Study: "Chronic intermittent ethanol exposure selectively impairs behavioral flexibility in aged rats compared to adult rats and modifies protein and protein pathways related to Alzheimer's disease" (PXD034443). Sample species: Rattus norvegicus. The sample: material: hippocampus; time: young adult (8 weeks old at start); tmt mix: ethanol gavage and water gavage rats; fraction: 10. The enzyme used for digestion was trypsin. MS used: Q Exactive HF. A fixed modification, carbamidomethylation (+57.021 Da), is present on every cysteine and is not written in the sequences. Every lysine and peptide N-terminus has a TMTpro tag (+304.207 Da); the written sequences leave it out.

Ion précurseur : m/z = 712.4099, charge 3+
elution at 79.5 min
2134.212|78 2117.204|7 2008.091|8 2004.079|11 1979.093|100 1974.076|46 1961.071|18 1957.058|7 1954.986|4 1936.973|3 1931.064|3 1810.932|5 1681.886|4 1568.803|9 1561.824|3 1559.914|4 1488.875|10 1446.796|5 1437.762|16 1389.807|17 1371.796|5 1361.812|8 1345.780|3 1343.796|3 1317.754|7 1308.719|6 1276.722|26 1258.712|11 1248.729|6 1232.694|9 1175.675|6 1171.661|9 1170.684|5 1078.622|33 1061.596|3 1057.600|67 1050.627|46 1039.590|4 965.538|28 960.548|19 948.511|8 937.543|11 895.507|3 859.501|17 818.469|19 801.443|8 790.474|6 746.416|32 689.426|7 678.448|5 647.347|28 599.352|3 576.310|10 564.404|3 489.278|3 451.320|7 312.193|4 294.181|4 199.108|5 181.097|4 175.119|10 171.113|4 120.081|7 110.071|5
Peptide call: LRDEFIPTIVASSNLR
Conf.: very high, 99%
PTMs: only the fixed ones
Calculated mass: 2134.2071 Da
Precursor mass error: +0.4 ppm
Bond coverage: 12 of 15
Protein: NACHT and WD repeat domain containing 2 (Nwd2, A0A0G2JZT1)
Taxon: Rattus norvegicus
Residues whose order the peaks leave open: L1-R2, S13-L15
Peak assignments:
ion	m/z
y1+	175.12
y4+	489.28
y5+	576.31
y6+	647.35
y7+	746.42
y8+	859.50
y9+	960.55
y10+	1057.60
y11+	1170.68
y12+	1317.75
y13+	1446.80
y14+	1561.82
b3+	689.43
b4+	818.47
b5+	965.54
b6+	1078.62
b7+	1175.68
b8+	1276.72
b9+	1389.81
b10+	1488.88
b11+	1559.91
y10-H2O+	1039.59
b4-NH3+	801.44
b5-NH3+	948.51
b6-NH3+	1061.60
b8-H2O+	1258.71
b9-H2O+	1371.80
a4+	790.47
a5+	937.54
a6+	1050.63
a8+	1248.73
a9+	1361.81
int VA	171.11
int PT-H2O	181.10
int PT	199.11
int IPT-H2O	294.18
int IPT	312.19
immonium F	120.08